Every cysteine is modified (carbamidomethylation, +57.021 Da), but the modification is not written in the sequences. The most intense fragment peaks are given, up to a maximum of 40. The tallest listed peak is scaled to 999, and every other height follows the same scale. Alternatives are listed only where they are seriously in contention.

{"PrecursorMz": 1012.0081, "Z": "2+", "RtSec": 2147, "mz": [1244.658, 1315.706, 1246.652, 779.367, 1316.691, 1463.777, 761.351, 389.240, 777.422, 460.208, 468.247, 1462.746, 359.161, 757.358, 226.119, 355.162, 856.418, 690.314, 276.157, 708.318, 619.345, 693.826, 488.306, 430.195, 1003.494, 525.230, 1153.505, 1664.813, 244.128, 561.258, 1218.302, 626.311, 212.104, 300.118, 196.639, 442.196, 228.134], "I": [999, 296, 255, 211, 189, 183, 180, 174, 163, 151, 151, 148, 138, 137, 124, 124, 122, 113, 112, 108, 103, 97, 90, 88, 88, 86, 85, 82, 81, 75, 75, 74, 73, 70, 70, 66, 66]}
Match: DKDTTFAPEQISAMVLEK (prob. 99%)
Theoretical neutral mass: 2021.9980 Da; Precursor error: +1.8 ppm; Backbone bonds with an ion: 11 of 17; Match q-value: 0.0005; Order taken from the database: D1-K2, P8-I11, S12-A13, E17-K18
Annotation: y11 at 1244.658, y12 at 1315.706, b7 at 779.367, b7-H2O at 761.351, y3 at 389.240, y7 at 777.422, b4 at 460.208, int(PEQI) at 468.247, y13 at 1462.746, b3 at 359.161, b2-H2O at 226.119, int(PEQ) at 355.162, b6-H2O at 690.314, y2 at 276.157, b6 at 708.318, y5 at 619.345, b13-H2O^2 at 693.826, y4 at 488.306, prec-NH3^2 at 1003.494, b2 at 244.128, b5 at 561.258, b4-H2O at 442.196

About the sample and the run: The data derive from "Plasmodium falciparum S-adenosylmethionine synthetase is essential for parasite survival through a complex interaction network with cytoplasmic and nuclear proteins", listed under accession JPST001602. Sample details: organism: Plasmodium falciparum; strain: NF54; extract: streptavidin pull-down of biotinylated proteins; method: nanoLC-MS/MS Orbitrap Exploris 480 DDA positive mode. The digest was prepared with trypsin. Tandem mass spectra were obtained by HCD.